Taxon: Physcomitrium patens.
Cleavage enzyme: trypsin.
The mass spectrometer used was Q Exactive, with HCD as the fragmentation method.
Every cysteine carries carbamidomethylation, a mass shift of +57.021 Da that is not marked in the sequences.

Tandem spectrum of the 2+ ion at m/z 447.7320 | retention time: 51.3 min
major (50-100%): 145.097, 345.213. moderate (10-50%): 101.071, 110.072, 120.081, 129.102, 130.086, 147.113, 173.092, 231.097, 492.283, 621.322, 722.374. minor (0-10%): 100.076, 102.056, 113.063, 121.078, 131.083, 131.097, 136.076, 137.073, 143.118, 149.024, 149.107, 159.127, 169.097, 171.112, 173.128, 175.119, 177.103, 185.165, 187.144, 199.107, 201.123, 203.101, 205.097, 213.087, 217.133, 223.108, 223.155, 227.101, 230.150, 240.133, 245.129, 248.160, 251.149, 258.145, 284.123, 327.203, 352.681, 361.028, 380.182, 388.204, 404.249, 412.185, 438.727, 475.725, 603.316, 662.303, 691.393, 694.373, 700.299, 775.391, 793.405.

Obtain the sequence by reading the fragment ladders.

The precursor ion (m/z 447.7320, charge 2+) has a neutral mass of 893.449 Da.

y ions in order from the C-terminus, measured from water plus a proton (19.018):
y1 147.113: +128.095 = K
y2 248.160: +101.047 = T
y3 345.213: +97.053 = P
y4 492.283: +147.070 = F
y5 621.322: +129.039 = E
y6 722.374: +101.052 = T
y7 793.405: +71.031 = A
From the final y ion to the full peptide (MH+): 101.05 = T

The peptide TATEFPTK is the match, with a theoretical mass of 893.449 Da.

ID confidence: 99%
Peak labels: y1 (147.113), y2 (248.160), y3 (345.213), y4 (492.283), y5 (621.322), y6 (722.374), y7 (793.405), b2 (173.092), y1-H2O (129.102), y1-NH3 (130.086), y2-H2O (230.150), y3-H2O (327.203), y5-H2O (603.316), y6-H2O^2 (352.681), y7-H2O (775.391), y7-H2O^2 (388.204), a2 (145.097), precursor-H2O^2 (438.727), int PT-CO (171.112), int PT (199.107), int TE-CO (203.101), int TE-H2O (213.087), int FP-CO (217.133), int TE (231.097), int FP (245.129), E immonium (102.056), F immonium (120.081)